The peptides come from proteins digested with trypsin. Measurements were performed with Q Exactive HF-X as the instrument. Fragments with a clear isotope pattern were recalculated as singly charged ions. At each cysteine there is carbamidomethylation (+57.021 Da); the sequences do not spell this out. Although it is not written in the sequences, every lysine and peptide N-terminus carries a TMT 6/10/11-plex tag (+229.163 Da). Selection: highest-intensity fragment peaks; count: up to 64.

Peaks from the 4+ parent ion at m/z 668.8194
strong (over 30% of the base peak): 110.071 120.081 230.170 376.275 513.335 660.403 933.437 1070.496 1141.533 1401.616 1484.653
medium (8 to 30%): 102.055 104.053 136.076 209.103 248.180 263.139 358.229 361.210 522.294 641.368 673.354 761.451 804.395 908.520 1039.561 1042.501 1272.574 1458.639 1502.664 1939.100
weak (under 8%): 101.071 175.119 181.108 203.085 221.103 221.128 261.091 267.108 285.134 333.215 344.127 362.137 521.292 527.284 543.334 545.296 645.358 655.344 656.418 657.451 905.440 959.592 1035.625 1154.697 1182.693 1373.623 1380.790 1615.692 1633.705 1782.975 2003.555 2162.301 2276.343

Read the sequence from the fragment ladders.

The precursor is at m/z 668.8194, its charge is 4+, and its neutral mass is 2671.248 Da.

y series, reading in from the C-terminus, initial value water plus a proton (19.018):
y1 376.275: +357.257 = K(+229.16)
y2 513.335: +137.060 = H
y3 660.403: +147.068 = F
y4 761.451: +101.048 = T
y5 908.520: +147.069 = F
y6 1039.561: +131.041 = M
Remainder from the last y ion to MH+: 1632.69 = an open gap

b series, read from the N-terminus, starting from a proton (1.007):
b1 361.210: +360.203 = M with the terminal +229.16
b3 545.296: +184.086 = a gap consistent with P + S
b4 673.354: +128.058 = Q
b5 804.395: +131.041 = M
b6 933.437: +129.042 = E
b7 1070.496: +137.059 = H
b8 1141.533: +71.037 = A
b9 1272.574: +131.041 = M
b10 1401.616: +129.042 = E
b11 1502.664: +101.048 = T
b12 1633.705: +131.041 = M

That gives M[184.086]QMEHAMETMMFTFHK; these steps do not settle the rest.

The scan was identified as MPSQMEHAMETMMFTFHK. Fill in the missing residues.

The gap of 184.086 is PS, calculated 184.085.
Calculated mass 2671.249 Da; observed 2671.248 Da.

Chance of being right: 0.99
Assigned peaks: 101.071 [Imm-Q]; 102.055 [Imm-E]; 104.053 [Imm-M]; 110.071 [Imm-H]; 120.081 [Imm-F]; 181.108 [int(HA-CO)]; 203.085 [int(AM)]; 209.103 [int(HA)]; 230.170 [intact tag]; 261.091 [int(ME)]; 267.108 [int(EH)]; 285.134 [int(FH)]; 333.215 [a_1]; 344.127 [int(MET-H2O)]; 361.210 [b_1]; 362.137 [int(MET)]; 376.275 [y_1]; 513.335 [y_2]; 527.284 [b_3-H2O]; 545.296 [b_3]; 645.358 [a_4]; 655.344 [b_4-H2O]; 660.403 [y_3]; 673.354 [b_4]; 761.451 [y_4]; 804.395 [b_5]; 905.440 [a_6]; 908.520 [y_5]; 933.437 [b_6]; 1039.561 [y_6]; 1042.501 [a_7]; 1070.496 [b_7]; 1141.533 [b_8]; 1272.574 [b_9]; 1373.623 [a_10]; 1401.616 [b_10]; 1484.653 [b_11-H2O]; 1502.664 [b_11]; 1615.692 [b_12-H2O]; 1633.705 [b_12]